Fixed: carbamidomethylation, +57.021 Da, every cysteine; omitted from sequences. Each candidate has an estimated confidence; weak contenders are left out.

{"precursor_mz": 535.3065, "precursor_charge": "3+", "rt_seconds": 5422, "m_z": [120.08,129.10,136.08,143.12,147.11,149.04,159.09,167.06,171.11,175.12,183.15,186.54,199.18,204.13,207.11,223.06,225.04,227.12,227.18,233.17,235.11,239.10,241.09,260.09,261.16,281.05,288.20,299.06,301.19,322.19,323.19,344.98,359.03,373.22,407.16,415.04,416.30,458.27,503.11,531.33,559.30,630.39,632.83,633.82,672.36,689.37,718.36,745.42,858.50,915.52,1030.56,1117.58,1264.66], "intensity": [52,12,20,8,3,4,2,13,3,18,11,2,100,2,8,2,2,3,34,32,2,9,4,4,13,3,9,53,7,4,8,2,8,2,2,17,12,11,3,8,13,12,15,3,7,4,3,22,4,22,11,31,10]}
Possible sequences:
#1 LIIFSDGLDVDKIR (99%)
Formula: C73H122N18O22 | Theoretical neutral mass: 1602.8981 Da | Mass error: -0.3 ppm | Explained intensity: 69% | Cleavages seen: 12 of 13 | Neutral mass: 1602.898 Da | Order not shown by the fragments: none
Assignments: 175.12 = y1; 288.20 = y2; 416.30 = y3; 531.33 = y4; 630.39 = y5; 745.42 = y6; 373.22 = y6 2+; 858.50 = y7; 915.52 = y8; 458.27 = y8 2+; 1030.56 = y9; 1117.58 = y10; 559.30 = y10 2+; 1264.66 = y11; 632.83 = y11 2+; 689.37 = y12 2+; 227.18 = b2; 199.18 = a2; 143.12 = int. GL-CO; 171.11 = int. GL; 207.11 = int. FS-CO; 233.17 = int. IF-CO; 235.11 = int. FS; 260.09 = int. SDG; 261.16 = int. IF; 407.16 = int. FSDG; 120.08 = immonium F

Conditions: This sample is of Paracoccus denitrificans PD1222 origin. Peptides were generated by digestion with trypsin. The peptides were measured on Q Exactive.